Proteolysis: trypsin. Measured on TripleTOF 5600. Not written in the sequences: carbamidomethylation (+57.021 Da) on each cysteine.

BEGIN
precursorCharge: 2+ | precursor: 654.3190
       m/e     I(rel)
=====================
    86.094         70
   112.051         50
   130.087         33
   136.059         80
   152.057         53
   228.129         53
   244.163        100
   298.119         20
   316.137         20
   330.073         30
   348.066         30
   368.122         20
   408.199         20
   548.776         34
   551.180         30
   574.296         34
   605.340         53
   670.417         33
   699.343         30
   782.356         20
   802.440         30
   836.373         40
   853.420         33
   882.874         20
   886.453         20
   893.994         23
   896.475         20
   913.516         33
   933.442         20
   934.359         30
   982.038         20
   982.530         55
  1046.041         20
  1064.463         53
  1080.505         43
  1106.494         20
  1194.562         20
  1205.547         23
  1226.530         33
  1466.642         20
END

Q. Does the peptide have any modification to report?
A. Yes, the peptide is modified: phosphorylation on S3.

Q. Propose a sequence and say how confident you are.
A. INS(ph)NEELALPK (near certain)

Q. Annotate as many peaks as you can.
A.
m/z 244.163: y2
m/z 670.417: y6
m/z 913.516: y8
m/z 1080.505: y9
m/z 1194.562: y10
m/z 1064.463: b9
m/z 130.087: y1-17
m/z 896.475: y8-17
m/z 982.530: y9-98
m/z 548.776: y10-98(2+)
m/z 782.356: b7-98
m/z 853.420: b8-98
m/z 934.359: b8-17
m/z 605.340: p-98(2+)
m/z 86.094: imm(L/I)

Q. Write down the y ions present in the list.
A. y2, y6, y8, y9 and y10.